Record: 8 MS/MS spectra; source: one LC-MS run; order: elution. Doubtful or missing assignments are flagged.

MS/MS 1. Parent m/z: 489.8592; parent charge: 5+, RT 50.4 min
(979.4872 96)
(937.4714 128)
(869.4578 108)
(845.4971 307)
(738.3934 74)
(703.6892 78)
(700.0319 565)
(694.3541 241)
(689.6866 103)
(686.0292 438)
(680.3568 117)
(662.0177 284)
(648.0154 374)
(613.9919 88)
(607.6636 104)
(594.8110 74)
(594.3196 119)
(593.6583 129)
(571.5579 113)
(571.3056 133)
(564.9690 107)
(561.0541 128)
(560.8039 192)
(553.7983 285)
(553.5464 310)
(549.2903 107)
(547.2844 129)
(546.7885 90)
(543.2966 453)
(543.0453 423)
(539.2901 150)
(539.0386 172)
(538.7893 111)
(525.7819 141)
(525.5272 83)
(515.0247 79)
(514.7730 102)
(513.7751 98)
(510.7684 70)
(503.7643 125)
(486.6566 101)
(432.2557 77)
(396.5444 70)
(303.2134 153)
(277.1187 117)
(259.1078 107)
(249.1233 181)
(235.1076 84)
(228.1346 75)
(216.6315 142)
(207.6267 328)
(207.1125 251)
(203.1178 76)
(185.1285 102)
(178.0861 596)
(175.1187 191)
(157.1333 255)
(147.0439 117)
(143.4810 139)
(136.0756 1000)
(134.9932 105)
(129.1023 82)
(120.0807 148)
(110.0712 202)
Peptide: unassigned

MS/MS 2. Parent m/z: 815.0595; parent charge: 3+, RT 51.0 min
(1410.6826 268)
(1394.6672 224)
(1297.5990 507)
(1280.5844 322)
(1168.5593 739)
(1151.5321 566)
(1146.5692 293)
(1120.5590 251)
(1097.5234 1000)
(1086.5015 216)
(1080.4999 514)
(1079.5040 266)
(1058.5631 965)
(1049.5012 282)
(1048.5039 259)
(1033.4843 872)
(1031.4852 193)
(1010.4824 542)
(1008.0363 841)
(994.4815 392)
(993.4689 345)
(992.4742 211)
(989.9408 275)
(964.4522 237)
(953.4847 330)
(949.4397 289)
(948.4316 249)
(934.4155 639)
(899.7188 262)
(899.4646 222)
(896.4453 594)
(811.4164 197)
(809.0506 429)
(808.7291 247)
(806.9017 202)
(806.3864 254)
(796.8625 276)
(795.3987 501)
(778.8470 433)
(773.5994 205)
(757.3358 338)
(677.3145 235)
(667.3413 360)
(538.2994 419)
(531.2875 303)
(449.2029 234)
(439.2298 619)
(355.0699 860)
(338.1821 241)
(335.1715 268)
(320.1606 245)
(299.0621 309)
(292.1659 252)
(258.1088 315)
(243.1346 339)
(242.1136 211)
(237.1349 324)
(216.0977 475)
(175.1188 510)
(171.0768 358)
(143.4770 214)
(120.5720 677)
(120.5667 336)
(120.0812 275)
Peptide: K[+27.9949]YELDQEVIEASNTQEVTYR
Confidence: 45%
Other candidates: [+27.9949]-KYELDQEVIEASNTQEVTYR (prob. 45%)
Localization is not certain.
Interpreted peaks under the best match:
* 175.1188 = y1
* 338.1821 = y2
* 439.2298 = y3
* 538.2994 = y4
* 667.3413 = y5
* 795.3987 = y6
* 896.4453 = y7
* 1010.4824 = y8
* 1097.5234 = y9
* 1168.5593 = y10
* 1297.5990 = y11
* 1410.6826 = y12
* 320.1606 = b2
* 449.2029 = b3
* 677.3145 = b5
* 934.4155 = b7
* 1033.4843 = b8
* 1146.5692 = b9
* 992.4742 = y8-H2O
* 993.4689 = y8-NH3
* 1079.5040 = y9-H2O
* 1080.4999 = y9-NH3
* 1151.5321 = y10-NH3
* 1280.5844 = y11-NH3
* 216.0977 = b3-H2O 2+
* 292.1659 = a2
* 809.0506 = p-H2O 3+
* 243.1346 = internal-EL
* 258.1088 = internal-QE

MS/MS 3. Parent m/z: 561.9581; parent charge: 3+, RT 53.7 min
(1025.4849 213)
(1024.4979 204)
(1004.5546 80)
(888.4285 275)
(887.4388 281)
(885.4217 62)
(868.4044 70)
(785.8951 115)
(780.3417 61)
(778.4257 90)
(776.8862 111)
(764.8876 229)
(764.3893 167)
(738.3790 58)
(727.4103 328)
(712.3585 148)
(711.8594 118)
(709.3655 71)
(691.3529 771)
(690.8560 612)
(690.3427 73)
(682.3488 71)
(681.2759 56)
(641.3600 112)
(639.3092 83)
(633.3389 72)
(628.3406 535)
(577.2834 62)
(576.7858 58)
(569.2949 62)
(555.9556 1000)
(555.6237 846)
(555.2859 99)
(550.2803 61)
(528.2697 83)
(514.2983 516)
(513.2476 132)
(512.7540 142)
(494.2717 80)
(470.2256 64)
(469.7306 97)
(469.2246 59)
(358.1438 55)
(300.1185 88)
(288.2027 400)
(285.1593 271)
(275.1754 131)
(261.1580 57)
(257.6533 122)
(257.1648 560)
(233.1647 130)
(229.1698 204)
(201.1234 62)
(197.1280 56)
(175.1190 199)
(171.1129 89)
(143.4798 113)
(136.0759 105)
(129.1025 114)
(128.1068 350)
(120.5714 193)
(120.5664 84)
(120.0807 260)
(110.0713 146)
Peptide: [+43.0058]-LFDKIHC[+57.0215]VNPEIR
Confidence: 55%
Other candidates: LFDK[+43.0058]IHC[+57.0215]VNPEIR (prob. 30%)
Localization is not certain.
Interpreted peaks under the best match:
* 175.1190 = y1
* 288.2027 = y2
* 514.2983 = y4
* 257.6533 = y4 2+
* 628.3406 = y5
* 727.4103 = y6
* 887.4388 = y7
* 1024.4979 = y8
* 512.7540 = y8 2+
* 569.2949 = y9 2+
* 633.3389 = y10 2+
* 690.8560 = y11 2+
* 764.3893 = y12 2+
* 682.3488 = y11-NH3 2+
* 470.2256 = b7-H2O 2+
* 576.7858 = b9-H2O 2+
* 129.1025 = a1
* 555.9556 = p-H2O 3+
* 494.2717 = internal-DKIH
* 110.0713 = H immonium
* 120.0807 = F immonium
* 577.2834 = b9-H2O 2+ isotope
* 691.3529 = y11 2+ isotope
* 764.8876 = y12 2+ isotope

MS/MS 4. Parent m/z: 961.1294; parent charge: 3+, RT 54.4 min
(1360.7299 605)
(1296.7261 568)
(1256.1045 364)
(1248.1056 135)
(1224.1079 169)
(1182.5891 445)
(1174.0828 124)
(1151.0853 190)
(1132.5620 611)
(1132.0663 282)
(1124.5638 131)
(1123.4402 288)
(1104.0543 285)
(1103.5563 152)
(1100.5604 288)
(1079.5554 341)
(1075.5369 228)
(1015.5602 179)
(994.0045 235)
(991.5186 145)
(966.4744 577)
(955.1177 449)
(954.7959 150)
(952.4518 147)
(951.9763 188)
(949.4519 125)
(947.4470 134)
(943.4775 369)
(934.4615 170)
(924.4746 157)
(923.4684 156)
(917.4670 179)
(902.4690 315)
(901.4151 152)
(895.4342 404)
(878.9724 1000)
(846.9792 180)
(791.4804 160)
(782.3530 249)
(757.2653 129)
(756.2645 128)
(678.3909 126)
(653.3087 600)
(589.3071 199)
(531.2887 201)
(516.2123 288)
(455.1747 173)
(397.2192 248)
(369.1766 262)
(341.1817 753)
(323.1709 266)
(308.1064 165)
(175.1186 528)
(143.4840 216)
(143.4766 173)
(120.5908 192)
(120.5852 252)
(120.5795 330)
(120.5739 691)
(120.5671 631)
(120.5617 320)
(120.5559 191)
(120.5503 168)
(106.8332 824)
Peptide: TN[+0.9840]GIMTGGYNDPGNKPALIALEPM[+15.9949]YAR
Confidence: 85%
Interpreted peaks:
* 175.1186 = y1
* 653.3087 = y5
* 782.3530 = y6
* 895.4342 = y7
* 966.4744 = y8
* 1079.5554 = y9
* 1360.7299 = y12
* 878.9724 = y16 2+
* 1103.5563 = y20 2+
* 1132.0663 = y21 2+
* 1182.5891 = y22 2+
* 1248.1056 = y23 2+
* 589.3071 = y5-CH4SO
* 902.4690 = y8-CH4SO
* 949.4519 = y8-NH3
* 1015.5602 = y9-CH4SO
* 1296.7261 = y12-CH4SO
* 846.9792 = y16-CH4SO 2+
* 1174.0828 = y22-NH3 2+
* 369.1766 = b4-H2O
* 397.2192 = internal-PGNK
* 1104.0543 = y20 2+ isotope
* 1132.5620 = y21 2+ isotope

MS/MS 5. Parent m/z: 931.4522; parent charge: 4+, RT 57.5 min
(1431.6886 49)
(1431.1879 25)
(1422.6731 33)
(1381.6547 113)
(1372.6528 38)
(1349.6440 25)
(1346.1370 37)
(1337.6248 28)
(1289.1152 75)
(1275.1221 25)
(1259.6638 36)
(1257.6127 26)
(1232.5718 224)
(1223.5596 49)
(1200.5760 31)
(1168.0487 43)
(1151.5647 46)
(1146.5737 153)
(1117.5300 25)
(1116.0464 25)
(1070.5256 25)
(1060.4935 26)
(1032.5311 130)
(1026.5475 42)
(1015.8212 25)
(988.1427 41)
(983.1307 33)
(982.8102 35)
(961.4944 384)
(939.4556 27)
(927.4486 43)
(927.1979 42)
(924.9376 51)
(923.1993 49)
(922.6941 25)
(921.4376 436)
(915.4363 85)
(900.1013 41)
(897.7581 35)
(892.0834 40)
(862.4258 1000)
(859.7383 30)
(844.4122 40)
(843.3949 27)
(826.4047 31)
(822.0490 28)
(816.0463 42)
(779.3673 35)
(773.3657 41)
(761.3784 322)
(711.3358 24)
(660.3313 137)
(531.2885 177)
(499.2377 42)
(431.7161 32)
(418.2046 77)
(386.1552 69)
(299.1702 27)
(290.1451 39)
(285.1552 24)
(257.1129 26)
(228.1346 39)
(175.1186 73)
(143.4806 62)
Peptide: VDELK[+58.0055]GTLQTMM[+15.9949]AENIRDNTELNAVTTELQDR
Confidence: 40%
Other candidates: VDELK[+58.0055]GTLQTM[+15.9949]MAENIRDNTELNAVTTELQDR (prob. 30%)
Localization is not certain.
Interpreted peaks under the best match:
* 175.1186 = y1
* 290.1451 = y2
* 418.2046 = y3
* 531.2885 = y4
* 660.3313 = y5
* 761.3784 = y6
* 862.4258 = y7
* 431.7161 = y7 2+
* 961.4944 = y8
* 1032.5311 = y9
* 1146.5737 = y10
* 1259.6638 = y11
* 1116.0464 = y19 2+
* 1151.5647 = y20 2+
* 711.3358 = b12 2+
* 924.9376 = b16 2+
* 1060.4935 = b18 2+
* 1117.5300 = b19 2+
* 1168.0487 = b20 2+
* 1232.5718 = b21 2+
* 822.0490 = b21 3+
* 1289.1152 = b22 2+
* 859.7383 = b22 3+
* 1346.1370 = b23 2+
* 897.7581 = b23 3+
* 1381.6547 = b24 2+
* 921.4376 = b24 3+
* 1431.1879 = b25 2+
* 988.1427 = b26 3+
* 844.4122 = y7-H2O
* 1257.6127 = b11-NH3
* 1223.5596 = b21-H2O 2+
* 1337.6248 = b23-NH3 2+
* 1372.6528 = b24-H2O 2+
* 1422.6731 = b25-NH3 2+
* 927.1979 = p-NH3 4+
* 228.1346 = internal-NI
* 285.1552 = internal-NAV
* 299.1702 = internal-LNA
* 927.4486 = p-NH3 4+ isotope
* 1431.6886 = b25 2+ isotope

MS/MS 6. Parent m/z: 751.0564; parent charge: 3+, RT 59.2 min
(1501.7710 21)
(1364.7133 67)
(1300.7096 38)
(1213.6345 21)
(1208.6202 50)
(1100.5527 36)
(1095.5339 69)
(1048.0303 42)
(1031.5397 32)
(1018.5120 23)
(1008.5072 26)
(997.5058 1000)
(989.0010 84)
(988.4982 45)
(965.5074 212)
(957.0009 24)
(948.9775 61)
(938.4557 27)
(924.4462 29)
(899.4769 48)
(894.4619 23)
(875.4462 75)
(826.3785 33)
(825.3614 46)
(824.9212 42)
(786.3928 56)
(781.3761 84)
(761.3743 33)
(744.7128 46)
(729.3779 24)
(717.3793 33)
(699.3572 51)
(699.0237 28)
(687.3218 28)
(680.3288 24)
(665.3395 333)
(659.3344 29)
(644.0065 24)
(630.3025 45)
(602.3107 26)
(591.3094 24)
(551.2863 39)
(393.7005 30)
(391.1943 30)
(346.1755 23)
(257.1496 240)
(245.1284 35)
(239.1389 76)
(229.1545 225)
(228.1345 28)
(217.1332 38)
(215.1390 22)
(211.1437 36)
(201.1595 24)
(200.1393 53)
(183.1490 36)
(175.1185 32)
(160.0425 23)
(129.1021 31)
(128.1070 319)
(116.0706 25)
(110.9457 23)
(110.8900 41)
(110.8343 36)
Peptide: [+43.0058]-ITPFTFHGVISNITEM[+15.9949]KEK
Confidence: 85%
Interpreted peaks:
* 551.2863 = y4
* 680.3288 = y5
* 781.3761 = y6
* 391.1943 = y6 2+
* 894.4619 = y7
* 1008.5072 = y8
* 1095.5339 = y9
* 1208.6202 = y10
* 1364.7133 = y12
* 1501.7710 = y13
* 824.9212 = y14 2+
* 875.4462 = y15 2+
* 948.9775 = y16 2+
* 997.5058 = y17 2+
* 665.3395 = y17 3+
* 1048.0303 = y18 2+
* 699.0237 = y18 3+
* 924.4462 = b16 2+
* 988.4982 = b17 2+
* 717.3793 = y6-CH4SO
* 1031.5397 = y9-CH4SO
* 1300.7096 = y12-CH4SO
* 965.5074 = y17-CH4SO 2+
* 989.0010 = y17-NH3 2+
* 129.1021 = a1
* 200.1393 = internal-NI-CO
* 215.1390 = internal-IT
* 217.1332 = internal-PF-CO
* 228.1345 = internal-NI
* 245.1284 = internal-PF
* 346.1755 = internal-TPF
* 630.3025 = internal-PFTFH
* 687.3218 = internal-PFTFHG
* 699.3572 = y18 3+ isotope

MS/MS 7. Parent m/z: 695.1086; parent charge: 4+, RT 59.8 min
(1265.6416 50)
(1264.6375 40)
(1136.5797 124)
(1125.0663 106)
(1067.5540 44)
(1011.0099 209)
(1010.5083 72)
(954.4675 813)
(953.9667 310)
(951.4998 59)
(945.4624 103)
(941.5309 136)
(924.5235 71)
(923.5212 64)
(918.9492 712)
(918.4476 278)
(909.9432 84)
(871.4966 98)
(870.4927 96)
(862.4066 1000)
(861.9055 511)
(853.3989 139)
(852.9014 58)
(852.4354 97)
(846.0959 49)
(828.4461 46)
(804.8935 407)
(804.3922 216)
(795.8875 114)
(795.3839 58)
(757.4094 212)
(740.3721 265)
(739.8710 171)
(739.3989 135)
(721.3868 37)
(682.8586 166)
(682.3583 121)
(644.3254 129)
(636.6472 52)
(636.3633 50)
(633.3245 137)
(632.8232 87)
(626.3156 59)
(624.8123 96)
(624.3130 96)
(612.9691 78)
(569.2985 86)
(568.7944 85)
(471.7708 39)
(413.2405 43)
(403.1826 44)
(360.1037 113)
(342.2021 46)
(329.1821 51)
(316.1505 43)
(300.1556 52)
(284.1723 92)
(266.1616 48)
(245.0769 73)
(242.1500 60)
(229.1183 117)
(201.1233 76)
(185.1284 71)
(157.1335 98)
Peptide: AGLSSIDLLALDEDVQ[+0.9840]GQVSESHKHK
Confidence: 85%
Interpreted peaks:
* 284.1723 = y2
* 636.3633 = y5
* 852.4354 = y7
* 951.4998 = y8
* 1136.5797 = y10
* 568.7944 = y10 2+
* 1265.6416 = y11
* 633.3245 = y11 2+
* 682.8586 = y12 2+
* 740.3721 = y13 2+
* 804.8935 = y14 2+
* 862.4066 = y15 2+
* 918.9492 = y16 2+
* 612.9691 = y16 3+
* 954.4675 = y17 2+
* 636.6472 = y17 3+
* 1011.0099 = y18 2+
* 1067.5540 = y19 2+
* 1125.0663 = y20 2+
* 846.0959 = y23 3+
* 242.1500 = b3
* 329.1821 = b4
* 644.3254 = b7
* 757.4094 = b8
* 870.4927 = b9
* 941.5309 = b10
* 266.1616 = y2-H2O
* 624.3130 = y11-H2O 2+
* 624.8123 = y11-NH3 2+
* 795.8875 = y14-H2O 2+
* 853.3989 = y15-H2O 2+
* 909.9432 = y16-H2O 2+
* 945.4624 = y17-H2O 2+
* 626.3156 = b7-H2O
* 739.3989 = b8-H2O
* 923.5212 = b10-H2O
* 157.1335 = internal-LA-CO
* 185.1284 = internal-LA
* 201.1233 = internal-LS
* 229.1183 = internal-ID
* 245.0769 = internal-DE
* 300.1556 = internal-ALD
* 316.1505 = internal-SID
* 403.1826 = internal-SSID
* 413.2405 = internal-DLLA
* 569.2985 = y10 2+ isotope
* 871.4966 = b9 isotope
* 924.5235 = b10-H2O isotope

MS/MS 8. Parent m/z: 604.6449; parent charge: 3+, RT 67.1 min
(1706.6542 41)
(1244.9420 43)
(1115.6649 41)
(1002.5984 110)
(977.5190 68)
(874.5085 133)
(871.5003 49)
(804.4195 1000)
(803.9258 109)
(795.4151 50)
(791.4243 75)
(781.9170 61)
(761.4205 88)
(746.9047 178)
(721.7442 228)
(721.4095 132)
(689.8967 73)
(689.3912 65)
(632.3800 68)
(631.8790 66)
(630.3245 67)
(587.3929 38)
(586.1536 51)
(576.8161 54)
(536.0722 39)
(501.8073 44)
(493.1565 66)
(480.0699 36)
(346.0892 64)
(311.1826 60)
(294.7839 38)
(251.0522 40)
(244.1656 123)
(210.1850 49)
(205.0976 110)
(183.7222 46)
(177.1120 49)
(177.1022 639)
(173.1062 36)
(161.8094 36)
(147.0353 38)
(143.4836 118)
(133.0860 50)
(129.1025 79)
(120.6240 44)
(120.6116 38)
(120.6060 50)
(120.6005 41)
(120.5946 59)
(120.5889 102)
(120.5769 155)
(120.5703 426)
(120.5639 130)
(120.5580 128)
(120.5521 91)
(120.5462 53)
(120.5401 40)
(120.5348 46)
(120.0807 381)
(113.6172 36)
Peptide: GFDDDFIKLLT[+27.9949]QFPK
Confidence: 85%
Interpreted peaks:
* 244.1656 = y2
* 761.4205 = y6
* 874.5085 = y7
* 1002.5984 = y8
* 501.8073 = y8 2+
* 631.8790 = y10 2+
* 689.3912 = y11 2+
* 746.9047 = y12 2+
* 804.4195 = y13 2+
* 205.0976 = b2
* 129.1025 = y1-H2O
* 630.3245 = y5-H2O
* 795.4151 = y13-H2O 2+
* 177.1022 = a2
* 346.0892 = internal-DDD
* 493.1565 = internal-FDDD
* 120.0807 = F immonium
* 632.3800 = y10 2+ isotope
* 689.8967 = y11 2+ isotope

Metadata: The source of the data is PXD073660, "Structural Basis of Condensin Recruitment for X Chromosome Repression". Material from Caenorhabditis elegans was analysed. Experimental condition: treatment: BS3 cross-linking; dose: 0.5 mM BS3; extract: in-gel trypsin digest of cross-linked bands. The protein sample was treated with trypsin for digestion. MS used: Orbitrap Ascend.